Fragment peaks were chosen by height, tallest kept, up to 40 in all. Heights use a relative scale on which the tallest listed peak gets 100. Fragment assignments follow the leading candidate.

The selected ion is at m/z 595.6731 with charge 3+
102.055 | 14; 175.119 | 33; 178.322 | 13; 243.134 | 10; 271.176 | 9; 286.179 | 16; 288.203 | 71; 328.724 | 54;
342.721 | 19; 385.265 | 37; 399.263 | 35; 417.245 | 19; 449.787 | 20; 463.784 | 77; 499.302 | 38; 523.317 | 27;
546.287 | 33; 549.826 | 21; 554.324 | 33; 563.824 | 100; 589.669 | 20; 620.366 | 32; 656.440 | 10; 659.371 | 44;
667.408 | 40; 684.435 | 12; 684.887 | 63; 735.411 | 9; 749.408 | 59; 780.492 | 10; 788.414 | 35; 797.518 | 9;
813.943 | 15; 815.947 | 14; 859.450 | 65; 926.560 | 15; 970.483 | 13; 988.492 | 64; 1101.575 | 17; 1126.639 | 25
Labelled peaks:
175.119 → y1+
288.203 → y2+
417.245 → y3+
546.287 → y4+
659.371 → y5+
788.414 → y6+
859.450 → y7+
988.492 → y8+
1101.575 → y9+
286.179 → b3++
684.435 → b4+
342.721 → b4++
797.518 → b5+
399.263 → b5++
926.560 → b6+
463.784 → b6++
499.302 → b7++
1126.639 → b8+
563.824 → b8++
620.366 → b9++
684.887 → b10++
749.408 → b11++
271.176 → y2-NH3+
970.483 → y8-H2O+
554.324 → b3-NH3+
667.408 → b4-NH3+
780.492 → b5-NH3+
656.440 → a4+
589.669 → precursor-H2O+++
243.134 → LQ[Deamidated] internal
102.055 → imm E
Leading candidate: [TMT6plex]-RANLLQ[Deamidated]AEIEELR (prob. 0.99)
Elemental formula: C74[13C]4H134N21[15N]O25 | Monoisotopic mass: 1783.9995 Da | Precursor error: -1.1 ppm | Intensity explained: 83% | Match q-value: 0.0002 | Order not fixed by the main ion series: R1-N3

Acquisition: The sample was prepared from Mus musculus. Sample details: strain: C57BL/6J; material: quadriceps muscle; extract: TiO2 phosphopeptide enrichment (acetyl-lysine flow-through); sex: female; mixed groups: young, aged, aged + Corylin, pooled reference. The protein sample was treated with trypsin for digestion. Instrument = Orbitrap Fusion Lumos.